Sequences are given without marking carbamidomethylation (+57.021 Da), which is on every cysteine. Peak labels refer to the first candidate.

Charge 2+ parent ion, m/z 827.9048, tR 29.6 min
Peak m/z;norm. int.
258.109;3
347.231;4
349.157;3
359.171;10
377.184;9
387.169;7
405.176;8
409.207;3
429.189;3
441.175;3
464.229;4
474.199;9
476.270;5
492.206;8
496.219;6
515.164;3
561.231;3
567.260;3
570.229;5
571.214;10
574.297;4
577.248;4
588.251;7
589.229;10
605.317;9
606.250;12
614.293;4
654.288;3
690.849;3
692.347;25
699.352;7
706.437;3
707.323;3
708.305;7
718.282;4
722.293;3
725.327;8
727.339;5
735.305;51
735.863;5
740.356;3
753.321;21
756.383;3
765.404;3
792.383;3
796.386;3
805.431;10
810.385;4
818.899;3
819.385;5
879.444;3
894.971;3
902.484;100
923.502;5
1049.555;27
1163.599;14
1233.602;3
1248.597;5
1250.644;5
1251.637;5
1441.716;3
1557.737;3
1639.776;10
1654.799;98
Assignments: 347.231 (y3 +TVK), 476.270 (y4 +E), 605.317 (y5 +E), 692.347 (y6 +S), 805.431 (y7 +I), 902.484 (y8 +P), 1049.555 (y9 +F), 1163.599 (y10 +N), 1250.644 (y11 +S), 699.352 (y12^2 +F), 258.109 (b3 +EGA), 405.176 (b4 +F), 492.206 (b5 +S), 606.250 (b6 +N), 753.321 (b7 +F), 1233.602 (y11-NH3), 690.849 (y12-NH3^2), 387.169 (b4-H2O), 474.199 (b5-H2O), 588.251 (b6-H2O), 589.229 (b6-NH3), 735.305 (b7-H2O), 377.184 (a4), 725.327 (a7), 818.899 (precursor-H2O^2), 819.385 (precursor-NH3^2), 1654.799 (precursor), 359.171 (NFP internal), 496.219 (FSNF internal), 1251.637 (y11 M+1)
Candidate sequences: {"EGAFSNFPISEETVK": "99%"}
Mods: none
Elemental formula: C74H111N17O26
Monoisotopic mass: 1653.7886 Da
Share of listed intensity explained: 78%
Bond coverage: 10 of 14
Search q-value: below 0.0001
From protein: Nucleolar RNA helicase 2 (Ddx21, Q9JIK5)
Position in protein: 257-271

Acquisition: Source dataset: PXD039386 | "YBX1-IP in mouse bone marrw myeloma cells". The sample is from Mus musculus. The protein sample was treated with trypsin for digestion. For these measurements the instrument was Q Exactive HF and fragmentation was done by CID.